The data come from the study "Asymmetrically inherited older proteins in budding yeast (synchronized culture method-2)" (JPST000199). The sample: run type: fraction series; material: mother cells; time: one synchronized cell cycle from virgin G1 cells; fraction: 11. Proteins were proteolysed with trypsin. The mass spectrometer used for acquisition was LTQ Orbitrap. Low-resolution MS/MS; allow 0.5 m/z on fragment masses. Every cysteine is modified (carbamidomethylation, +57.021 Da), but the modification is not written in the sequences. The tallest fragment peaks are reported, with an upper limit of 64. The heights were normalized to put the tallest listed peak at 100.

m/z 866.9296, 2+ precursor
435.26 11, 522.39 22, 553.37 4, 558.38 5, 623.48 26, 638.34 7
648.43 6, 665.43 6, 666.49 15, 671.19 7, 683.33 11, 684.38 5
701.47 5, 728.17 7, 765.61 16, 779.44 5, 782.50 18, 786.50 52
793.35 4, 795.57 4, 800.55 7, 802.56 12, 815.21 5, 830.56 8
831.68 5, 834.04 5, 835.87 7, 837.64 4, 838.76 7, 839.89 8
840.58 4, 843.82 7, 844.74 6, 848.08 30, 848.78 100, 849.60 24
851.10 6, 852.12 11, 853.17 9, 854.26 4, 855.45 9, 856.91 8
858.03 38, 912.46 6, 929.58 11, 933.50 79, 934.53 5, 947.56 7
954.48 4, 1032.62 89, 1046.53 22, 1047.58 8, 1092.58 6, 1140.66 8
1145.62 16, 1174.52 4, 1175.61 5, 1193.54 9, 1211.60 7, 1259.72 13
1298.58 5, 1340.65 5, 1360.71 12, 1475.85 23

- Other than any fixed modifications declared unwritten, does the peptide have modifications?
  No, none.

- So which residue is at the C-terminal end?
  Arginine, i.e. R.

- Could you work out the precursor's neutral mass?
  It comes to 1731.845 Da, via (m/z − 1.00728) × 2.

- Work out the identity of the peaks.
  435.26 is y3 +PYR | 522.39 is y4 +S | 623.48 is y5 +T | 786.50 is y6 +Y | 933.50 is y7 +F | 1032.62 is y8 +V | 1145.62 is y9 +I | 1259.72 is y10 +N | 1360.71 is y11 +T | 1475.85 is y12 +D | 802.56 is y13²⁺ +K | 701.47 is b6 | 800.55 is b7 +V | 947.56 is b8 +F | 1211.60 is b10 +YT | 1298.58 is b11 +S | 683.33 is b6-H2O | 782.50 is b7-H2O | 929.58 is b8-H2O | 1092.58 is b9-H2O | 858.03 is parent-H2O²⁺ | 934.53 is y7 isotope

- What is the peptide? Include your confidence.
  EKDTNIVFYTSPYR, secure, 99%

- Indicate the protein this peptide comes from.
  Broad-range acid phosphatase DET1 (DET1, Q99288), residues 109 to 122.

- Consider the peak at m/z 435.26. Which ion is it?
  m/z 435.26 is labelled y3, which refers to the last 3 residues (PYR), charge 1+.